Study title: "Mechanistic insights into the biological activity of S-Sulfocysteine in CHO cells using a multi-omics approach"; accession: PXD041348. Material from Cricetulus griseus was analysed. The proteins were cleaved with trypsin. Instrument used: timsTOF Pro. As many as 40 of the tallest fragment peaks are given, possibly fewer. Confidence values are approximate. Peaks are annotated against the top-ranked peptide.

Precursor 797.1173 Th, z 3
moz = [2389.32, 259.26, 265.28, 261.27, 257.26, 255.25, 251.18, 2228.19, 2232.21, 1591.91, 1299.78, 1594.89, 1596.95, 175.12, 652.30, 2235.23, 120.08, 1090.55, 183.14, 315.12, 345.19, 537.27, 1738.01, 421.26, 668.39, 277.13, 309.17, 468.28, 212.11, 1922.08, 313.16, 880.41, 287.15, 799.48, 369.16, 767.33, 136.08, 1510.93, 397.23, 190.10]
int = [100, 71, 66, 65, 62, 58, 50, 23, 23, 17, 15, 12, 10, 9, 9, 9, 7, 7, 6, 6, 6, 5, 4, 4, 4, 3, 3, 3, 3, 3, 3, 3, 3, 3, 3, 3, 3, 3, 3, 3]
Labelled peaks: {"2389.32": "prec", "1299.78": "b6", "175.12": "y1", "652.30": "y5", "120.08": "Imm-F", "1090.55": "y9", "537.27": "y4", "1738.01": "b10", "668.39": "b3", "468.28": "b1", "880.41": "y7", "767.33": "y6", "136.08": "Imm-Y"}
Candidates:
1) (tmtpro)-YLSAQK(tmtpro)PLLDDSQFR, 90%
Modifications: a TMTpro tag on the N-terminus and a TMTpro tag on K6; Chemical formula: C96[13C]14H175N23[15N]4O31; Backbone bonds with an ion: 8 of 14; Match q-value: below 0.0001; Protein match: Carnitine O-palmitoyltransferase 2, mitochondrial (Cpt2, G3GTN3); Position in protein: 65-79; Observed mass: 2388.330 Da